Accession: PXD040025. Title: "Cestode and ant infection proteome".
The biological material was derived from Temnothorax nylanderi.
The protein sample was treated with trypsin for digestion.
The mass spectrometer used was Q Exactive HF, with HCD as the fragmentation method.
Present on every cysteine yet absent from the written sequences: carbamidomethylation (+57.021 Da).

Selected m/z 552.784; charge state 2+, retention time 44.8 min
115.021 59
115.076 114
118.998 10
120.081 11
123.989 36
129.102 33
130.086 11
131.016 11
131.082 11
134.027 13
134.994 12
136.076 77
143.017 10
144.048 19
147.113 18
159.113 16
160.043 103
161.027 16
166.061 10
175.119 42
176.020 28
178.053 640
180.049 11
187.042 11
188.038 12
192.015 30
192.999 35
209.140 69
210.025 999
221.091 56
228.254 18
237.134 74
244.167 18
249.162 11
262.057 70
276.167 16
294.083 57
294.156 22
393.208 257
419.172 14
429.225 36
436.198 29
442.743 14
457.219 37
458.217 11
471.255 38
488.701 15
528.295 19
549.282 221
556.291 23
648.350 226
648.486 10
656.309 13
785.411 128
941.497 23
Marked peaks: y1 = 175.119; y2 = 276.167; y3 = 436.198; y4 = 549.282; y5 = 648.350; y6 = 785.411; y6++ = 393.208; y7++ = 442.743; y8 = 941.497; y8++ = 471.255; b2 = 221.091; b4 = 457.219; b5 = 556.291; y3-NH3 = 419.172; a4 = 429.225; a5 = 528.295; internal GVH = 294.156; immonium Y = 136.076
Matches:
  YGVHVLCTR, 0.99
Chemical formula: C48H77N15O13S; Intensity explained: 33%; Cleavages seen: 8 of 8; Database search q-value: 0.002; Neutral mass: 1103.553 Da; Cleavage: one end was not made by the enzyme